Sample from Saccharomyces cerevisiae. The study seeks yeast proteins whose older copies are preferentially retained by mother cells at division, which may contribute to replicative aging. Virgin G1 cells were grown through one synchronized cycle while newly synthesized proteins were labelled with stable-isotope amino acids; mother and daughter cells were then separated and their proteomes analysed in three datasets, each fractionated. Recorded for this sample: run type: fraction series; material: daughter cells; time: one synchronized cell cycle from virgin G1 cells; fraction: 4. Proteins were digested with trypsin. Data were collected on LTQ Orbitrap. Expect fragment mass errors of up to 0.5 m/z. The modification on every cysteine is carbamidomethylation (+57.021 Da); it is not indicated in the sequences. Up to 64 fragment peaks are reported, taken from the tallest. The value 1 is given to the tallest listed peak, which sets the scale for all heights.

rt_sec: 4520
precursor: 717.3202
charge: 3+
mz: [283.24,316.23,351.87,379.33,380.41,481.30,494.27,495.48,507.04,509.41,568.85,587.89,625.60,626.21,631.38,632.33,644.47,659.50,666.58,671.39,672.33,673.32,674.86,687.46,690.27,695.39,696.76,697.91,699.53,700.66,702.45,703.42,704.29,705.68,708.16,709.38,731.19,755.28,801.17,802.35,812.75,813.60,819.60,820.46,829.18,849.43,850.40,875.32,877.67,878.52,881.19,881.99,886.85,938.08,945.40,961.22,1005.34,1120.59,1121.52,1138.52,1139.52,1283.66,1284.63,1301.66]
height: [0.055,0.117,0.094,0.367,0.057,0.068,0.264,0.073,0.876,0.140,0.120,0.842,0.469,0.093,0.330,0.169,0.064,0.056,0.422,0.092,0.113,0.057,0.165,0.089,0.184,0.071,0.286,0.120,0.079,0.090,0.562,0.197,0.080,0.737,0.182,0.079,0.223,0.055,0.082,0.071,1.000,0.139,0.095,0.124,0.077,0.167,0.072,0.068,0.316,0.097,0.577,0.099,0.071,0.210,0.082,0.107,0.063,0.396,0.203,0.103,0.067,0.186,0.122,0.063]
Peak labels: 379.33: y3 +GFR; 494.27: y4 +D; 631.38: y5 +H; 316.23: y5^2; 702.45: y6 +A; 351.87: y6^2; 849.43: y7 +F; 507.04: y8^2 +Y; 666.58: y11^2 +GFD; 731.19: y12^2 +E; 812.75: y13^2 +Y; 881.19: y14^2 +H; 587.89: y14^3; 625.60: y15^3 +I; 690.27: b5; 819.60: b6 +E; 1138.52: b9 +GFD; 1301.66: b10 +Y; 829.18: b13^2 +FAH; 659.50: b16^3 +DGF; 509.41: b4-H2O; 672.33: b5-H2O; 1283.66: b10-H2O; 877.67: b14-H2O^2; 380.41: y3 isotope; 632.33: y5 isotope; 673.32: b5-H2O isotope; 703.42: y6 isotope; 850.40: y7 isotope; 1139.52: b9 isotope; 1284.63: b10-H2O isotope
Assignment: EFIHYEGFDYFAHDGFR
How sure: high, 99%
Molecular formula: C103H128N24O28
Theoretical neutral mass: 2148.9330 Da
Explained intensity: 66%
Bond coverage: 12 of 16
Species: Saccharomyces cerevisiae
Observed mass: 2148.939 Da